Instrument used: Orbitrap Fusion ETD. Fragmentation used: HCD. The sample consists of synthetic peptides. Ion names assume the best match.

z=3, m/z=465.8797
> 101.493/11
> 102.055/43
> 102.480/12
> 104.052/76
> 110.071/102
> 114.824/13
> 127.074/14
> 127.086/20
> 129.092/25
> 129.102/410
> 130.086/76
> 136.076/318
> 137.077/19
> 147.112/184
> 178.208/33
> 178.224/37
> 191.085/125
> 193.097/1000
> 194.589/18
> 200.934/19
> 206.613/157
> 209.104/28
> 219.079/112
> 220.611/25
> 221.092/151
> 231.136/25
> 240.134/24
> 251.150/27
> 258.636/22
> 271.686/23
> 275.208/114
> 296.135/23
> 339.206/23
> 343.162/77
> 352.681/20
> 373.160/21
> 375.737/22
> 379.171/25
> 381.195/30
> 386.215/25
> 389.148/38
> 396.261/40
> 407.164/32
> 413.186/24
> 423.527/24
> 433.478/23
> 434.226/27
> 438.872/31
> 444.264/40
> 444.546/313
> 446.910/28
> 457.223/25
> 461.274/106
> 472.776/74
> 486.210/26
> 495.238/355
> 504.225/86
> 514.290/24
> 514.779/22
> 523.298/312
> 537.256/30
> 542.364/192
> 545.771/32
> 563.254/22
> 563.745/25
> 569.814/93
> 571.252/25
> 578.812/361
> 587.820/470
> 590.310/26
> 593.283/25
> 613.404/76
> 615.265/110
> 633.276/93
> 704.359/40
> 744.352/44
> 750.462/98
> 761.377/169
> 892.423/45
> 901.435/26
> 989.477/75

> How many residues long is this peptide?
Peptide length = 13 residues.

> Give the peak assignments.
147.112 y_1, 275.208 y_2, 461.274 y_4, 231.136 y_4++, 590.310 y_5, 704.359 y_6, 352.681 y_6++, 761.377 y_7, 381.195 y_7++, 892.423 y_8, 989.477 y_9, 495.238 y_9++, 545.771 y_10++, 219.079 b_2, 407.164 b_4, 504.225 b_5, 129.102 y_1-H2O, 130.086 y_1-NH3, 744.352 y_7-NH3, 537.256 y_10-NH3++, 343.162 b_4-CH4SO, 389.148 b_4-H2O, 486.210 b_5-H2O, 571.252 b_6-CH4SO, 191.085 a_2, 379.171 a_4, 444.546 precursor-CH4SO+++, 102.055 immonium E, 104.052 immonium M

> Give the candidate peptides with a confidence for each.
M(ox)ASTPMGNEGEKK - very high

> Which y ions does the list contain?
y1, y2, y4, y5, y6, y7, y8, y9 and y10.